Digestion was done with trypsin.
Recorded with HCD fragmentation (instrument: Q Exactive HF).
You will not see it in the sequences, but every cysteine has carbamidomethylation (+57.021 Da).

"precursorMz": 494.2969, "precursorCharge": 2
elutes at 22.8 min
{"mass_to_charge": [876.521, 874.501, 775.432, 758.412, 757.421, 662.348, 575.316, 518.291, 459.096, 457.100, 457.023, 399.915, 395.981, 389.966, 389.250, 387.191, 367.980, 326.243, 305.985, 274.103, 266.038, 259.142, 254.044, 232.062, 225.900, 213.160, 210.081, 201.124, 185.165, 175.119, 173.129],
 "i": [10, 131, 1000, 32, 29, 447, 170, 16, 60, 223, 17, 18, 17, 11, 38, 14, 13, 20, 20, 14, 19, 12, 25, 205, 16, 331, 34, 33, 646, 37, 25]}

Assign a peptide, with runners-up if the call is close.
IVLSGEITR, probability 0.99

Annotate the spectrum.
int. LS-CO at 173.129; y1 at 175.119; a2 at 185.165; int. LS at 201.124; b2 at 213.160; y2-NH3 at 259.142; int. SGE at 274.103; b3 at 326.243; int. LSGE at 387.191; y3 at 389.250; y4 at 518.291; y5 at 575.316; y6 at 662.348; y7-H2O at 757.421; y7-NH3 at 758.412; y7 at 775.432; y8 at 874.501